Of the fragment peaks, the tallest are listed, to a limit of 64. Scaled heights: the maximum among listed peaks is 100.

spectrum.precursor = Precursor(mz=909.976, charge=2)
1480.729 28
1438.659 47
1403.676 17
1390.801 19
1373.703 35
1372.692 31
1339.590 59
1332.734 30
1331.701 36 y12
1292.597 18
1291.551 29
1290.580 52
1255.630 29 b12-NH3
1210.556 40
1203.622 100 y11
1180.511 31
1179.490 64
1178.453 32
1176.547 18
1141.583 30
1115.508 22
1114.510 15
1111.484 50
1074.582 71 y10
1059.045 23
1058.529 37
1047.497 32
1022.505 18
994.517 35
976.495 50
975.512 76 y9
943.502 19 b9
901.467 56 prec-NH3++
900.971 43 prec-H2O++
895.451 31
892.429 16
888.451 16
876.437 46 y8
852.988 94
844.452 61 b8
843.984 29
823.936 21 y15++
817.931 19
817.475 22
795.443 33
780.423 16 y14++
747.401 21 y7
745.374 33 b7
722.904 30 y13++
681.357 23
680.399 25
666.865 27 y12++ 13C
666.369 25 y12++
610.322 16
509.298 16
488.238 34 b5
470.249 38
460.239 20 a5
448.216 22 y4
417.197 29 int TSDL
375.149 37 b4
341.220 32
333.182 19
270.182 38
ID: ATSDLKEVVETVVSEGR, very strong
Theoretical neutral mass: 1817.9371 Da
Matched intensity: 39%
Bonds covered: 10 of 16
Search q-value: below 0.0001
Protein: Uncharacterized protein (MXAN_0454, Q1DF49)
Protein positions: 96-112
Species: Myxococcus xanthus
Precursor neutral mass: 1817.937 Da
Stretches of unproven order: A1-T2, T11-V13, S14-R17

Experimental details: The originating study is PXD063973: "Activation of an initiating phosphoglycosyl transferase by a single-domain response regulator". Species: Myxococcus xanthus DK 1622. Sample conditions: strain: DK1622 background; material: cells. Proteolysis: trypsin. The instrument in this experiment was Orbitrap Exploris 480; ions were fragmented by HCD.